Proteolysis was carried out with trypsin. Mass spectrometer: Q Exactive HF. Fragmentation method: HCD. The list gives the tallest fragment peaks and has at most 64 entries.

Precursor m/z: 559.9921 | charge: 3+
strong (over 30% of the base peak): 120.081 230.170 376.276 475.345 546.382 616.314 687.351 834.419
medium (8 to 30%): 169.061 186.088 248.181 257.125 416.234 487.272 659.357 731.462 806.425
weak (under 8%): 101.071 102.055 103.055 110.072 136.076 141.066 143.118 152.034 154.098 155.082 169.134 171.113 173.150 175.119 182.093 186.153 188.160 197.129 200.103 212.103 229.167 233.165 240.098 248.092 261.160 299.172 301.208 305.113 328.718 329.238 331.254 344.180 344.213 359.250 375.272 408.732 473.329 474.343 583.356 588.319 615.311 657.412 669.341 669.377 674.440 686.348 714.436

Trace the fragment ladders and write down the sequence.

Precursor record: m/z 559.9921 | charge 3+ | neutral mass 1676.954 Da.

In the y series, reading runs from the C-terminus and begins at water plus a proton (19.018):
y1 376.276: +357.258 = K(+229.16)
y2 475.345: +99.069 = V
y3 546.382: +71.037 = A
y4 674.440: +128.058 = Q
y5 731.462: +57.022 = G
Final y -> MH+: 946.50 = a gap, left open

b ions in order from the N-terminus, measured from a proton (1.007):
b1 301.208: +300.201 = A with the terminal +229.16
b2 416.234: +115.026 = D
b3 487.272: +71.038 = A
b4 616.314: +129.042 = E
b5 687.351: +71.037 = A
b6 834.419: +147.068 = F

Between the cleavages of b 834.419 and y 731.462, by the precursor mass: 113.09 = L/I

It matches (+229.16)-ADAEAFLGQAVK(+229.16), which is 1676.950 Da by calculation. Note that the steps do not separate L from I.

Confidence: high
Ions assigned: 101.071 = Q immonium | 102.055 = E immonium | 120.081 = F immonium | 143.118 = int(LG-CO) | 171.113 = int(LG) | 186.088 = int(GQ) | 200.103 = int(QA) | 230.170 = cleaved tag | 233.165 = int(FL-CO) | 257.125 = int(GQA) | 261.160 = int(FL) | 299.172 = int(LGQ) | 301.208 = b1 | 359.250 = y1-NH3 | 376.276 = y1 | 416.234 = b2 | 475.345 = y2 | 487.272 = b3 | 546.382 = y3 | 588.319 = a4 | 616.314 = b4 | 657.412 = y4-NH3 | 659.357 = a5 | 669.341 = b5-H2O | 674.440 = y4 | 687.351 = b5 | 714.436 = y5-NH3 | 731.462 = y5 | 806.425 = a6 | 834.419 = b6